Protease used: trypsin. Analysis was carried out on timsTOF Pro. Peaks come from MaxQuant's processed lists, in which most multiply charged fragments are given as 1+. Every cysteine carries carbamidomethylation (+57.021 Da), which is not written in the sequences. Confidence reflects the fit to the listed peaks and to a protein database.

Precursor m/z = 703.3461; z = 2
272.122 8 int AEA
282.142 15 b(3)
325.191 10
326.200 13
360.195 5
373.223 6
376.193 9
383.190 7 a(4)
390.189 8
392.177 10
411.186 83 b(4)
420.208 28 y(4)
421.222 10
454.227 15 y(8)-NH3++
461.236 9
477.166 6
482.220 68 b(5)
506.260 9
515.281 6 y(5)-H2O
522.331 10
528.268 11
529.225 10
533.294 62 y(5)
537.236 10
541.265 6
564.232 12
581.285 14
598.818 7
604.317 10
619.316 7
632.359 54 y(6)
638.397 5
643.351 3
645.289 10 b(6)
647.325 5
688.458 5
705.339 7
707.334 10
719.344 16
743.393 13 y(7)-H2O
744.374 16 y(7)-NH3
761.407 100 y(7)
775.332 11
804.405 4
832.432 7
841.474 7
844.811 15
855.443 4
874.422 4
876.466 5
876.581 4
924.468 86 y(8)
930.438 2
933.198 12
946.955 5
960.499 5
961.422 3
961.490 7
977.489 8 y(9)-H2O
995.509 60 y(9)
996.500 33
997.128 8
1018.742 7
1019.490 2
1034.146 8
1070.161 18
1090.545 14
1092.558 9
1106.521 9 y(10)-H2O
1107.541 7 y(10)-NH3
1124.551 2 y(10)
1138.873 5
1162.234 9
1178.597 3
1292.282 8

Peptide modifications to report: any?
Yes. Modification(s): cyclisation to pyroglutamate on the N-terminus.

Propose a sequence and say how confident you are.
(pyro)-QVAEAYEVLSDAK
Est. probability: 99%

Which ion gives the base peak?
Identity of m/z 761.407: y(7) - the last 7 residues (EVLSDAK), charge 1+.